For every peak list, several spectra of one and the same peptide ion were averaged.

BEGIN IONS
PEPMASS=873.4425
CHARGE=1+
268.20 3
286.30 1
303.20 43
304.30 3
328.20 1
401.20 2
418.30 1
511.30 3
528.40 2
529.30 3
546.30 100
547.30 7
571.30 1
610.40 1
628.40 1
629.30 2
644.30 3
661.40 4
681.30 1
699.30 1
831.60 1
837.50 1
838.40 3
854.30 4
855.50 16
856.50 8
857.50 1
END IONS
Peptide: VIDGADGAR
Confidence: very high, 99%
Bonds covered: 3 of 8 | Protein match: Dihydrolipoyllysine-residue acetyltransferase component of pyruvate dehydrogenase complex (aceF, P06959) | Species: Escherichia coli
Ions assigned:
y3	303.20
y6	546.30
y6 isotope	547.30
y7	661.40
parent-H2O	855.50

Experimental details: Source organism: Escherichia coli. Tandem mass spectra were obtained by CID. Fragment m/z values are accurate only to about 0.5.